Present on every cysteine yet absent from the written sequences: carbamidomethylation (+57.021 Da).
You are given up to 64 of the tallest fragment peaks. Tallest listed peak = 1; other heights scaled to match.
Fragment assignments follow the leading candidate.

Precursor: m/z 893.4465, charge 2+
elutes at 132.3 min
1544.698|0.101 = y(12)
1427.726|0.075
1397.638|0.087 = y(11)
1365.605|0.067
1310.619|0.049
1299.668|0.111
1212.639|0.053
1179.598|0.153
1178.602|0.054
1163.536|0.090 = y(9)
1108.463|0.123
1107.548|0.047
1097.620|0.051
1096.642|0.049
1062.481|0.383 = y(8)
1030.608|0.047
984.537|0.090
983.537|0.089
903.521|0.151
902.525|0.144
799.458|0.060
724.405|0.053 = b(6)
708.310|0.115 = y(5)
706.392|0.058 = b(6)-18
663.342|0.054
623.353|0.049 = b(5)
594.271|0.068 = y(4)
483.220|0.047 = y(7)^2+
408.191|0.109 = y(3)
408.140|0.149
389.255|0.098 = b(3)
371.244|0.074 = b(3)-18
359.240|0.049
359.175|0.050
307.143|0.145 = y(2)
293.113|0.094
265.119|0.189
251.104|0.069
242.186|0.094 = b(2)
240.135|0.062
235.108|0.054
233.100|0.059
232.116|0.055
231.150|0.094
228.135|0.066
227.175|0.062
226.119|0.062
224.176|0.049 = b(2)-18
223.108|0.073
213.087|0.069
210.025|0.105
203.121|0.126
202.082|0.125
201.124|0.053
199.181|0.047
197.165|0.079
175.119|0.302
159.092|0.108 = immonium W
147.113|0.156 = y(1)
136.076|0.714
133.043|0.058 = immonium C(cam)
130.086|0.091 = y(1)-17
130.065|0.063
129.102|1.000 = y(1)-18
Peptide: KLFSFTPAWNWTCK 0.99
Modified residues: only the fixed ones; Chemical formula: C86H120N20O20S; Monoisotopic mass: 1784.8708 Da; Precursor mass error: +4.3 ppm; Share of listed intensity explained: 41%; Cleavages seen: 10 of 13; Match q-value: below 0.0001; From protein: Apoptosis-associated speck-like protein containing a CARD (PYCARD, Q9ULZ3); Species: Homo sapiens; Measured neutral mass: 1784.878 Da; Order not fixed by the main ion series: K1-L2, S4-F5, A8-W9

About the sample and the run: The material is from Homo sapiens. The sample: material: reconstructed human epidermis; treatment: phthalic anhydride (13C). enzyme=trypsin. What were the spectra measured on? Q Exactive HF.